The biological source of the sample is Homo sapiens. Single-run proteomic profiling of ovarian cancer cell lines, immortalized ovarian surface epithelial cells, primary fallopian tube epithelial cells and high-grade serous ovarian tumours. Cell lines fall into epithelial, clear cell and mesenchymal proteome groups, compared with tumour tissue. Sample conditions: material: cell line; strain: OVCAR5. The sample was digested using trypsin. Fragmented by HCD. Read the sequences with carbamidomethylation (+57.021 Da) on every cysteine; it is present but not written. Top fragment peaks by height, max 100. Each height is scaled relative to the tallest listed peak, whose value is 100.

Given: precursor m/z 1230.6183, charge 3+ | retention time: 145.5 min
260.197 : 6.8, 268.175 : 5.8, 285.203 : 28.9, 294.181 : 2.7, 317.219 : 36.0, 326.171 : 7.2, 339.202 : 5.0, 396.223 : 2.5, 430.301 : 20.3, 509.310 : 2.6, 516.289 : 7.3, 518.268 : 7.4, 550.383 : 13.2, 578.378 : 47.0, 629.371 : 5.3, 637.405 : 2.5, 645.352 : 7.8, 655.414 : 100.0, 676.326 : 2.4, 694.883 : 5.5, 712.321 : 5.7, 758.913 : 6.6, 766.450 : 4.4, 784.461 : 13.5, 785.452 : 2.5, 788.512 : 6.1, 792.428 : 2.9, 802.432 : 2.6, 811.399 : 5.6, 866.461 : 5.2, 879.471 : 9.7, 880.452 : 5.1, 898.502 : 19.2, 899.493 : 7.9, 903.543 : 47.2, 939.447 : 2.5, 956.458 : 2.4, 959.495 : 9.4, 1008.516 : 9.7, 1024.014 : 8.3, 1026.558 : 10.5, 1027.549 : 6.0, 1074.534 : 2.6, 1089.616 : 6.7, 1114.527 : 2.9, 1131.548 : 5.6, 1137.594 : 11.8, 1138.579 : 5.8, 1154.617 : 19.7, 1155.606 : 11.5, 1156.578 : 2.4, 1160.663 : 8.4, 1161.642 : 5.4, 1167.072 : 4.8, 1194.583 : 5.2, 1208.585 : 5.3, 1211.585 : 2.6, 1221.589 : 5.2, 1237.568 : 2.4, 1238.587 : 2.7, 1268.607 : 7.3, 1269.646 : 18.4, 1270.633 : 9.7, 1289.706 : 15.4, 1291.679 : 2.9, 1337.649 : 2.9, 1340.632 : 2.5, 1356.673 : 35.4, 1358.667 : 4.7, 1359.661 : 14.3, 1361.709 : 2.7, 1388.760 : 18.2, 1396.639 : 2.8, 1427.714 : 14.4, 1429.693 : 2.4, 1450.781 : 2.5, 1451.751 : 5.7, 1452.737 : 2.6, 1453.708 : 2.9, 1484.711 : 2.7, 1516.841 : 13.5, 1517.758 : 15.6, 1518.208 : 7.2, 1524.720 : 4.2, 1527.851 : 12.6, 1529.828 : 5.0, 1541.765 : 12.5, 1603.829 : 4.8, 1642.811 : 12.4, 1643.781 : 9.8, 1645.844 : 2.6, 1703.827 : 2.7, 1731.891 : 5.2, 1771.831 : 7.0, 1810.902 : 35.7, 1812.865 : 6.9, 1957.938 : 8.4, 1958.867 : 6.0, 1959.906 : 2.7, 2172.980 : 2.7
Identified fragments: 260.197: y2, 268.175: b2-NH3, 285.203: b2, 294.181: internal PPV, 317.219: y3, 326.171: internal PLD, 339.202: internal PQL, 396.223: internal PQLG, 430.301: y4, 509.310: internal PQLGL, 550.383: a5, 578.378: b5, 645.352: b11^2, 655.414: y6, 694.883: b12^2, 758.913: b13^2, 766.450: y7-H2O, 784.461: y7, 788.512: b7, 802.432: b14^2, 866.461: b15^2, 898.502: y8, 903.543: b8, 959.495: b17^2, 1024.014: b18^2, 1026.558: y9, 1074.534: b19^2, 1089.616: b9, 1131.548: b20^2, 1137.594: y10-NH3, 1154.617: y10, 1160.663: b10, 1167.072: b21^2, 1269.646: y11, 1289.706: b11, 1356.673: y12, 1388.760: b12, 1427.714: y13, 1516.841: b13, 1524.720: y14-NH3, 1541.765: y14, 1603.829: b14, 1642.811: y15, 1731.891: b15, 1771.831: y16, 1957.938: y18, 2172.980: y20
Suggested sequence: RKPPVPLDWAEVQSQGEETNASDQQNEPQLGLK isolated at M+1, probability 90%
PTMs: none
Elemental formula: C158H250N46O56
Bond coverage: 25 of 32
Source protein: SUMO-activating enzyme subunit 2 (UBA2, Q9UBT2)
Measured neutral mass: 3688.833 Da (M+1 peak)